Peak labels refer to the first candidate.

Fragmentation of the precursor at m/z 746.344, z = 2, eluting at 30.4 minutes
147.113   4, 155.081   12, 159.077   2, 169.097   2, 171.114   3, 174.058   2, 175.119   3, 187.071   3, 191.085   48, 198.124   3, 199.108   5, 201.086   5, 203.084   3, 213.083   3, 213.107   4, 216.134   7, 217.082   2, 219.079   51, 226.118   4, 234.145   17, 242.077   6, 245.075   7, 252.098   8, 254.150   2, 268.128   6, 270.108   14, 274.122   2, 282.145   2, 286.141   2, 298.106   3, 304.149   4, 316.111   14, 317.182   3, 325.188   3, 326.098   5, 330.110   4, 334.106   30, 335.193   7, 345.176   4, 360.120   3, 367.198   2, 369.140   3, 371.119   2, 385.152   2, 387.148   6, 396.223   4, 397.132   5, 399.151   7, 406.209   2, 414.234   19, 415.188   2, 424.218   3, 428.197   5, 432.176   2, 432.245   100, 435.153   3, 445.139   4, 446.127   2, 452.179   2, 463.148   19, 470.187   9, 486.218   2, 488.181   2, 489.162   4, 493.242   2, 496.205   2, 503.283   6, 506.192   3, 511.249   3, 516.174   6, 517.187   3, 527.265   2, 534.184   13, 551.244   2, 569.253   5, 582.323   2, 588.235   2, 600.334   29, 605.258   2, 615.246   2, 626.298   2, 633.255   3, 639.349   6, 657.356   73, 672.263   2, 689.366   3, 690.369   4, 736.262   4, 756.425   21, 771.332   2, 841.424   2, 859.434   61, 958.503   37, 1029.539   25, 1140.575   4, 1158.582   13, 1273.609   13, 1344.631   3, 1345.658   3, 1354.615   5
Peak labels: 147.113 -> y1+ +K, 234.145 -> y2+ +S, 335.193 -> y3+ +T, 432.245 -> y4+ +P, 503.283 -> y5+ +A, 600.334 -> y6+ +P, 657.356 -> y7+ +G, 756.425 -> y8+ +V, 859.434 -> y9+ +C, 958.503 -> y10+ +V, 1029.539 -> y11+ +A, 1158.582 -> y12+ +E, 1273.609 -> y13+ +D, 219.079 -> b2+ +M(ox)A, 334.106 -> b3+ +D, 463.148 -> b4+ +E, 534.184 -> b5+ +A, 633.255 -> b6+ +V, 736.262 -> b7+ +C, 216.134 -> y2-H2O+, 317.182 -> y3-H2O+, 414.234 -> y4-H2O+, 582.323 -> y6-H2O+, 639.349 -> y7-H2O+, 841.424 -> y9-H2O+, 1140.575 -> y12-H2O+, 155.081 -> b2-CH4SO+, 270.108 -> b3-CH4SO+, 399.151 -> b4-CH4SO+, 445.139 -> b4-H2O+, 470.187 -> b5-CH4SO+, 516.174 -> b5-H2O+, 569.253 -> b6-CH4SO+, 615.246 -> b6-H2O+, 672.263 -> b7-CH4SO+, 771.332 -> b8-CH4SO+, 191.085 -> a2+, 435.153 -> a4+, 506.192 -> a5+, 605.258 -> a6+, 159.077 -> int AD-CO, 169.097 -> int PA, 171.114 -> int AV, 187.071 -> int AD, 199.108 -> int PT, 201.086 -> int EA, 203.084 -> int VC, 217.082 -> int DE-CO, 226.118 -> int GPA, 245.075 -> int DE, 254.150 -> int VGP, 268.128 -> int PTS-H2O, 274.122 -> int AVC, 286.141 -> int PTS, 325.188 -> int VGPA, 367.198 -> int PAPT, 387.148 -> int ADEA
Proposed sequence: M(ox)ADEAVCVGPAPTSK
P(correct): 0.99
Modifications: oxidation on M1
Formula: C61H102N16O23S2
Theoretical neutral mass: 1490.6745 Da
Bonds covered: 13 of 14
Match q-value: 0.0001
Source protein: Propionyl-CoA carboxylase alpha chain, mitochondrial (PCCA, P05165)
Protein positions: 105-119
Species: Homo sapiens
Neutral mass: 1490.673 Da

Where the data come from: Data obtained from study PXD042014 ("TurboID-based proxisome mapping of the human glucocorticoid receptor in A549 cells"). Organism(s): Homo sapiens. Recorded for this sample: strain: A549; material: cells; extract: streptavidin pull-down of biotinylated proteins. For digestion, trypsin was used. Tandem mass spectra were obtained on Q Exactive HF by means of HCD fragmentation.